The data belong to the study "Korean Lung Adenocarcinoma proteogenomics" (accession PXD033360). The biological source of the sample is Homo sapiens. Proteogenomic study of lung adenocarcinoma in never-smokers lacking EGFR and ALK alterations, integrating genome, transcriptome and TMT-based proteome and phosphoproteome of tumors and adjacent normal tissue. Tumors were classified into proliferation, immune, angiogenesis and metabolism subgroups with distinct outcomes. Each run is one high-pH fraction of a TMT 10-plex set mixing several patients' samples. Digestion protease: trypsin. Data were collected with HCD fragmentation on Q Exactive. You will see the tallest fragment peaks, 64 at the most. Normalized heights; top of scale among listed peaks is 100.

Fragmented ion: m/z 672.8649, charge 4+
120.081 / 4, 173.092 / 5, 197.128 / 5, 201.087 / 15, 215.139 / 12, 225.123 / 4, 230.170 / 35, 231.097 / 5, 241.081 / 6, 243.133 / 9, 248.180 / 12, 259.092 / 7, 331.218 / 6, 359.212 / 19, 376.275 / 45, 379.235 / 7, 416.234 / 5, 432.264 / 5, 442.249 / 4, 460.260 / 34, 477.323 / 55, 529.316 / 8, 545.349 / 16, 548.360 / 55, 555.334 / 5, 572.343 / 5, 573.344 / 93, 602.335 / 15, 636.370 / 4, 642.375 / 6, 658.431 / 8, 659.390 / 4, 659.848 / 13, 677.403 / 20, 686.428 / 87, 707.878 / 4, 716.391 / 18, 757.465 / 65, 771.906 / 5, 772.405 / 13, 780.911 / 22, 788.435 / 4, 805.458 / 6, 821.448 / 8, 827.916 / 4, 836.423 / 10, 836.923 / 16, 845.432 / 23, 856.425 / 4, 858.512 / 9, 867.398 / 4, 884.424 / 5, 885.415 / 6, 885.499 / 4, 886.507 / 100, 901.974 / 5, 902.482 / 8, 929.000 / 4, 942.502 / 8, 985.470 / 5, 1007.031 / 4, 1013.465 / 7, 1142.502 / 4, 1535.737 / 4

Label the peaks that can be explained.
y1 +K(tmt) 376.275
y2 +T 477.323
y3 +A 548.360
y4 +E 677.403
y5 +Q 805.458
y8++ +RQN 602.335
y9++ +D 659.848
y10++ +L 716.391
y11++ +E 780.911
y12++ +E 845.432
y13++ +I 901.974
b1 +(tmt)-E 359.212
b2 +T 460.260
b3 +L 573.344
b4 +I 686.428
b5 +A 757.465
b6 +E 886.507
b12++ 821.448
b14++ +QN 942.502
y4-H2O 659.390
y5-NH3 788.435
y6-NH3 902.482
y10-NH3++ 707.878
y11-H2O++ 771.906
y11-NH3++ 772.405
y12-H2O++ 836.423
y12-NH3++ 836.923
b2-H2O 442.249
b3-H2O 555.334
a1 331.218
a2 432.264
a3 545.349
a4 658.431
a6 858.512
internal AT 173.092
internal TL-H2O 197.128
internal AE 201.087
internal TL 215.139
internal EI-H2O 225.123
internal EE-CO 231.097
internal EE-H2O 241.081
internal EI 243.133
internal EE 259.092
cleaved tag 230.170

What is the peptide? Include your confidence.
(tmt)-ETLIAEIEELDRQNQEATK(tmt)
Probability correct: 99%

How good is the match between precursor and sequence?
Expected m/z 672.8669; deviation -2.9 ppm.